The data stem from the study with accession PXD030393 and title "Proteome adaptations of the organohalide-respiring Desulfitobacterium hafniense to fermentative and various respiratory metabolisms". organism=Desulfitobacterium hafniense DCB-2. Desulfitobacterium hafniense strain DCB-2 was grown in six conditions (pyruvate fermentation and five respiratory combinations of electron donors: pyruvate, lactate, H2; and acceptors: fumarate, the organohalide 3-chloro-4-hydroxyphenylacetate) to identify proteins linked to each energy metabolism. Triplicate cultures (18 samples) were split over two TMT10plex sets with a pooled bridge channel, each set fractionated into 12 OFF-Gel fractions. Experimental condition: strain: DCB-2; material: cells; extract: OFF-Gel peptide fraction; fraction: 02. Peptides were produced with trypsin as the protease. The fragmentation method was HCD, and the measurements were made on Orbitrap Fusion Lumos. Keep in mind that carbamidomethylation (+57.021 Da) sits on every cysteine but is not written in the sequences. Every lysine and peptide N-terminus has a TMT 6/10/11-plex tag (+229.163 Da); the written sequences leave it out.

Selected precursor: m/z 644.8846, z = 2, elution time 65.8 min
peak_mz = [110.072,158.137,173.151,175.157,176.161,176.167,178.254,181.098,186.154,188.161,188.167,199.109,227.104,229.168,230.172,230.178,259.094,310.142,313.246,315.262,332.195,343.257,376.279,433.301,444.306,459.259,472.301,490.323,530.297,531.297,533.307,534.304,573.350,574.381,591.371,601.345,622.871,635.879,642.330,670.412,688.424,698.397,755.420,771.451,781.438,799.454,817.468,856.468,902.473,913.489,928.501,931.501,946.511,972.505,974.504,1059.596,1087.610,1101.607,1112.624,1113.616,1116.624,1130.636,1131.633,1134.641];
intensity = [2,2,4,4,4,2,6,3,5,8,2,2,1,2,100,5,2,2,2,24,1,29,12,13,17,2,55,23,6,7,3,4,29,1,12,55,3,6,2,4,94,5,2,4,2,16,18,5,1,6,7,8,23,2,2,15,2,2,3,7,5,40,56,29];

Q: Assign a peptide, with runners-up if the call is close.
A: LEEPTGGK [secure, 99%]

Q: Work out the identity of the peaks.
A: {"int(PT-H2O)": 181.098, "int(PT)": 199.109, "int(EP)": 227.104, "whole tag": 230.172, "int(EE)": 259.094, "a1": 315.262, "b1": 343.257, "y1": 376.279, "y2": 433.301, "a2": 444.306, "b2": 472.301, "y3": 490.323, "a3": 573.350, "y4": 591.371, "b3": 601.345, "parent-H2O++": 635.879, "y5-H2O": 670.412, "y5": 688.424, "b4": 698.397, "a5": 771.451, "b5-H2O": 781.438, "b5": 799.454, "y6": 817.468, "b6": 856.468, "b7": 913.489, "y7-H2O": 928.501, "y7": 946.511}

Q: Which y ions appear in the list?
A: y1, y2, y3, y4, y5, y6 and y7.

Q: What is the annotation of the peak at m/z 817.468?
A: The ion y6 gives the peak at m/z 817.468; it corresponds to the last 6 residues (EPTGGK), charge 1+.

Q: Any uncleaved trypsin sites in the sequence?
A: None.